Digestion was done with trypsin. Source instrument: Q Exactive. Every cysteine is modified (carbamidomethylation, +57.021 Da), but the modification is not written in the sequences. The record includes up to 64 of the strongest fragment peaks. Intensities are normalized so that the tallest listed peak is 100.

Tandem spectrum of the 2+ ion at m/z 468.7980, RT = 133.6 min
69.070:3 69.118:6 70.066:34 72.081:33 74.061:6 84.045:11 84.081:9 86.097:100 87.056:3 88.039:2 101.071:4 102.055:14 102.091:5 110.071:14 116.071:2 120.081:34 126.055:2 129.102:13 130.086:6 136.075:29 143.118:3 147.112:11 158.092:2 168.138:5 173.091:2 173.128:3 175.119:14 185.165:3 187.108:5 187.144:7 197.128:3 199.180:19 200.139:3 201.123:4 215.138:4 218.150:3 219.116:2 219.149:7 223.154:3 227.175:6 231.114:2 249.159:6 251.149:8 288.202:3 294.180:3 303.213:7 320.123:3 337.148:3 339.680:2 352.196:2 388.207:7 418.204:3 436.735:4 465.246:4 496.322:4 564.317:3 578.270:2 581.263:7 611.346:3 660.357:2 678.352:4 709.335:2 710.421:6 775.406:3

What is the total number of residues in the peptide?
Peptide length = 8 residues.

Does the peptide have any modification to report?
No modification to report.

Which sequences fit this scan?
LLVDLHVK
Chance of being right: 0.99

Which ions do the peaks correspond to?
{"86.097": "imm. L/I", "72.081": "imm. V", "199.180": "a2", "110.071": "imm. H", "129.102": "y1-H2O", "147.112": "y1", "84.081": "imm. K-NH3", "227.175": "b2", "710.421": "y6", "130.086": "y1-NH3", "465.246": "internal VDLH", "496.322": "y4", "611.346": "y5", "88.039": "imm. D"}